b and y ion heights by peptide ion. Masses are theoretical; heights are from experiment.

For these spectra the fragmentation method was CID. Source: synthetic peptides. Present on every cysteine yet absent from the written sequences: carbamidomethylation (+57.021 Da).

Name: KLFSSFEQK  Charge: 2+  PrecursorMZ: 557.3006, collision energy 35
242.186 (91) "b2"
275.171 (156) "y2"
276.145 (7) "y4²⁺"
319.661 (3) "y5²⁺"
363.177 (4) "y6²⁺"
389.255 (75) "b3"
404.214 (19) "y3"
420.219 (2) "b7²⁺"
436.711 (8) "y7²⁺"
476.287 (25) "b4"
484.248 (14) "b8²⁺"
493.253 (7) "y8²⁺"
551.282 (34) "y4"
563.319 (13) "b5"
638.314 (98) "y5"
710.387 (45) "b6"
725.346 (316) "y6"
839.430 (430) "b7"
872.415 (999) "y7"
967.488 (151) "b8"
985.499 (717) "y8"

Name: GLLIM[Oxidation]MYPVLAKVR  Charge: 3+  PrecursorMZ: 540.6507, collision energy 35
171.113 (42) "b2"
175.119 (24) "y1"
237.163 (5) "y4²⁺"
274.187 (8) "y2"
284.197 (244) "b3"
293.705 (13) "y5²⁺"
343.240 (11) "y6²⁺"
391.766 (220) "y7²⁺"
397.281 (133) "b4"
402.282 (19) "y3"
473.298 (235) "y8²⁺"
473.319 (235) "y4"
544.316 (3) "b5"
586.404 (31) "y5"
612.336 (999) "y10²⁺"
668.878 (734) "y11²⁺"
675.357 (62) "b6"
685.472 (68) "y6"
723.417 (8) "b13²⁺"
725.420 (821) "y12²⁺"
782.525 (80) "y7"
838.420 (28) "b7"
935.473 (2) "b8"
945.588 (4) "y8"
1034.541 (5) "b9"
1076.629 (6) "y9"
1147.625 (1) "b10"
1218.662 (1) "b11"

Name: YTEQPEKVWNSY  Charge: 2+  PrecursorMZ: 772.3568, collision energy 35
265.118 (49) "b2"
269.113 (86) "y2"
383.156 (110) "y3"
394.161 (47) "b3"
438.709 (1) "b7²⁺"
463.224 (2) "y7²⁺"
488.243 (7) "b8²⁺"
511.751 (36) "y8²⁺"
522.219 (370) "b4"
569.235 (183) "y4"
575.780 (10) "y9²⁺"
581.282 (33) "b9²⁺"
619.272 (13) "b5"
638.304 (193) "b10²⁺"
640.301 (86) "y10²⁺"
668.304 (155) "y5"
681.820 (420) "b11²⁺"
690.825 (29) "y11²⁺"
748.315 (70) "b6"
796.399 (74) "y6"
876.410 (102) "b7"
925.441 (21) "y7"
975.478 (477) "b8"
1022.494 (999) "y8"
1150.553 (72) "y9"
1161.557 (413) "b9"
1275.600 (171) "b10"
1279.595 (40) "y10"
1362.632 (16) "b11"
1380.643 (8) "y11"

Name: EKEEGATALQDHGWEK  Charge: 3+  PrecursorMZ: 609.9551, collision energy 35
194.097 (2) "b3²⁺"
258.145 (27) "b2"
260.132 (2) "y4²⁺"
276.155 (16) "y2"
287.129 (2) "b5²⁺"
322.648 (1) "b6²⁺"
328.661 (127) "y5²⁺"
373.172 (4) "b7²⁺"
386.175 (26) "y6²⁺"
387.187 (31) "b3"
408.690 (4) "b8²⁺"
450.204 (37) "y7²⁺"
462.235 (31) "y3"
465.232 (5) "b9²⁺"
506.746 (112) "y8²⁺"
516.230 (17) "b4"
519.256 (98) "y4"
529.262 (13) "b10²⁺"
542.265 (108) "y9²⁺"
573.251 (15) "b5"
586.775 (8) "b11²⁺"
592.788 (127) "y10²⁺"
628.307 (89) "y11²⁺"
644.289 (6) "b6"
655.305 (12) "b12²⁺"
656.315 (62) "y5"
656.818 (407) "y12²⁺"
683.815 (8) "b13²⁺"
721.339 (236) "y13²⁺"
745.336 (12) "b7"
771.342 (130) "y6"
776.855 (349) "b14²⁺"
785.860 (999) "y14²⁺"
816.373 (18) "b8"
841.376 (160) "b15²⁺"
899.401 (109) "y7"
929.457 (8) "b9"
1012.485 (39) "y8"
1057.516 (3) "b10"
1083.522 (18) "y9"
1172.543 (11) "b11"
1184.569 (8) "y10"
1255.607 (1) "y11"
1309.602 (1) "b12"
1312.628 (2) "y12"
1366.623 (1) "b13"
1441.671 (1) "y13"

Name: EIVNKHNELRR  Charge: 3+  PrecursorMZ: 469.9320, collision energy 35
166.114 (1) "y2²⁺"
175.119 (68) "y1"
222.656 (235) "y3²⁺"
243.134 (79) "b2"
287.177 (8) "y4²⁺"
292.674 (1) "b5²⁺"
331.220 (7) "y2"
342.202 (27) "b3"
344.198 (117) "y5²⁺"
361.203 (4) "b6²⁺"
412.728 (650) "y6²⁺"
418.225 (10) "b7²⁺"
444.304 (58) "y3"
456.245 (7) "b4"
476.775 (122) "y7²⁺"
482.746 (6) "b8²⁺"
533.797 (380) "y8²⁺"
539.288 (20) "b9²⁺"
573.347 (15) "y4"
583.331 (999) "y9²⁺"
584.340 (124) "b5"
617.339 (97) "b10²⁺"
639.873 (18) "y10²⁺"
687.390 (13) "y5"
721.399 (2) "b6"
824.449 (2) "y6"
835.442 (1) "b7"
964.485 (15) "b8"
1077.569 (1) "b9"

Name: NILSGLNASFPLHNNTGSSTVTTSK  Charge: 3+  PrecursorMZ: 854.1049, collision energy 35
268.158 (1) "y5²⁺"
335.193 (2) "y3"
341.218 (49) "b3"
362.198 (5) "y7²⁺"
428.250 (30) "b4"
434.225 (3) "y9²⁺"
436.240 (12) "y4"
485.272 (16) "b5"
535.309 (10) "y5"
598.356 (53) "b6"
636.356 (23) "y6"
667.321 (61) "y13²⁺"
682.870 (12) "b13²⁺"
712.399 (34) "b7"
723.388 (20) "y7"
723.863 (34) "y14²⁺"
772.389 (523) "y15²⁺"
783.436 (84) "b8"
796.913 (32) "b15²⁺"
810.420 (56) "y8"
845.923 (167) "y16²⁺"
847.436 (7) "b16²⁺"
867.442 (43) "y9"
870.468 (30) "b9"
889.439 (138) "y17²⁺"
919.463 (13) "b18²⁺"
924.958 (155) "y18²⁺"
962.979 (22) "b19²⁺"
968.490 (23) "y10"
981.979 (330) "y19²⁺"
1013.503 (5) "b20²⁺"
1017.536 (80) "b10"
1038.521 (94) "y20²⁺"
1063.037 (15) "b21²⁺"
1067.032 (356) "y21²⁺"
1082.532 (17) "y11"
1110.548 (789) "y22²⁺"
1113.561 (19) "b22²⁺"
1114.589 (16) "b11"
1164.085 (8) "b23²⁺"
1167.090 (999) "y23²⁺"
1196.575 (21) "y12"
1207.601 (9) "b24²⁺"
1223.632 (7) "y24²⁺"
1227.673 (15) "b12"
1364.732 (4) "b13"
1446.718 (6) "y14"
1478.775 (2) "b14"
1543.771 (10) "y15"
1592.818 (1) "b15"
1690.839 (1) "y16"
1693.866 (1) "b16"

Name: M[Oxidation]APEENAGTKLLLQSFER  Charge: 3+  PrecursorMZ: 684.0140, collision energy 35
219.080 (24) "b2"
226.119 (2) "y3²⁺"
304.162 (1) "y2"
316.133 (2) "b3"
390.206 (5) "y6²⁺"
445.175 (4) "b4"
451.230 (9) "y3"
503.290 (6) "y8²⁺"
523.235 (6) "b10²⁺"
538.262 (23) "y4"
567.338 (13) "y9²⁺"
574.218 (8) "b5"
579.777 (15) "b11²⁺"
617.861 (9) "y10²⁺"
636.319 (15) "b12²⁺"
646.372 (23) "y11²⁺"
666.321 (76) "y5"
688.261 (1) "b6"
692.861 (1) "b13²⁺"
738.912 (13) "y13²⁺"
756.890 (12) "b14²⁺"
759.298 (6) "b7"
779.405 (41) "y6"
800.406 (11) "b15²⁺"
803.433 (16) "y14²⁺"
816.319 (5) "b8"
867.955 (16) "y15²⁺"
873.940 (6) "b16²⁺"
892.489 (17) "y7"
916.481 (999) "y16²⁺"
952.000 (13) "y17²⁺"
1005.573 (6) "y8"
1045.462 (2) "b10"
1133.668 (2) "y9"
1158.546 (1) "b11"
1234.715 (1) "y10"
1271.630 (2) "b12"
1291.737 (1) "y11"
1384.714 (1) "b13"
1476.817 (1) "y13"
1605.859 (1) "y14"

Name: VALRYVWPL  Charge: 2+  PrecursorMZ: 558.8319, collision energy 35
171.113 (5) "b2"
229.155 (601) "y2"
284.197 (14) "b3"
302.184 (1) "b5²⁺"
415.234 (464) "y3"
417.237 (2) "y6²⁺"
440.298 (16) "b4"
444.758 (34) "b7²⁺"
493.285 (296) "b8²⁺"
509.298 (6) "y8²⁺"
514.302 (23) "y4"
603.361 (10) "b5"
677.366 (8) "y5"
702.430 (521) "b6"
833.467 (13) "y6"
888.509 (999) "b7"
946.551 (32) "y7"
985.562 (5) "b8"
1017.588 (3) "y8"

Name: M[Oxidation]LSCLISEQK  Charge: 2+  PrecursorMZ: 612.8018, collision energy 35
261.127 (236) "b2"
275.171 (62) "y2"
302.669 (2) "y5²⁺"
348.159 (83) "b3"
359.211 (2) "y6²⁺"
404.214 (80) "y3"
439.226 (135) "y7²⁺"
482.742 (25) "y8²⁺"
491.246 (999) "y4"
508.189 (41) "b4"
539.284 (14) "y9²⁺"
604.330 (564) "y5"
621.273 (66) "b5"
717.414 (187) "y6"
734.358 (465) "b6"
821.390 (63) "b7"
877.445 (372) "y7"
950.432 (76) "b8"
964.477 (943) "y8"
1077.561 (45) "y9"
1078.491 (114) "b9"